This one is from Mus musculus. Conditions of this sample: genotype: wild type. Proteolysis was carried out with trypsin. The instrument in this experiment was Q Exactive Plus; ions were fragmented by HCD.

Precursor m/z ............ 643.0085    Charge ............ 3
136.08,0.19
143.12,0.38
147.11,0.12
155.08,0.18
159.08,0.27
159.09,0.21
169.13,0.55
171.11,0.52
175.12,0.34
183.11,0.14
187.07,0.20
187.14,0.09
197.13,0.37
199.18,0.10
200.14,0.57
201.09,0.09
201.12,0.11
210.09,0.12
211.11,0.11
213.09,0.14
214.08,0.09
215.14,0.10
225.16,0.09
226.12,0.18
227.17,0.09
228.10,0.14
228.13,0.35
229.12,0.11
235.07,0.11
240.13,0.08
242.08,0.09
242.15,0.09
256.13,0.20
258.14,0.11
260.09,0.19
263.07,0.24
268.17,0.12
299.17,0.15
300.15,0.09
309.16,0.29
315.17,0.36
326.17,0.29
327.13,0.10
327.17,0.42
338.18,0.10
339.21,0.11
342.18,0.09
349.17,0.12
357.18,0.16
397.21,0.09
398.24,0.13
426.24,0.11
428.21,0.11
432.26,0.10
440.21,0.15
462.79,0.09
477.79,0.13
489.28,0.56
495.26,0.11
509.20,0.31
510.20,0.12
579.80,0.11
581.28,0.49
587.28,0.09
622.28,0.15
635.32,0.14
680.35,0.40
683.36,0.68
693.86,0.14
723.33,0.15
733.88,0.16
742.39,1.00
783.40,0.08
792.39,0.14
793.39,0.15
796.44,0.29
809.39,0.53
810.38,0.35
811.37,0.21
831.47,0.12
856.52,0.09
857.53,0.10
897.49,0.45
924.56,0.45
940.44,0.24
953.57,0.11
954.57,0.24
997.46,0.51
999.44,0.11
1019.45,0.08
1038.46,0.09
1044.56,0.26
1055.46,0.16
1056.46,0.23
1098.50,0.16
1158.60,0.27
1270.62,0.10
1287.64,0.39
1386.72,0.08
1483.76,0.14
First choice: VASSVPVENFTIH[Carbamidomethyl]GGLSR
P(correct): 0.75
Precursor neutral mass: 1926.004 Da
Fragment ions:
ion	m/z
y(1)	175.12
y(4)	432.26
y(5)	489.28
y(6)	683.36
y(6)++	342.18
y(7)	796.44
y(8)	897.49
y(9)	1044.56
y(10)	1158.60
y(10)++	579.80
y(11)	1287.64
y(12)	1386.72
y(12)++	693.86
y(13)	1483.76
y(13)++	742.39
b(2)	171.11
b(3)	258.14
y(11)-NH3	1270.62
y(11)-H2O++	635.32
y(13)-NH3++	733.88
y(14)-NH3++	783.40
b(3)-H2O	240.13
b(4)-H2O	327.17
b(5)-H2O	426.24
a(2)	143.12
int. GGL	228.13
int. GGLS	315.17
int. PVE	326.17
int. PVEN	440.21
int. PVENF	587.28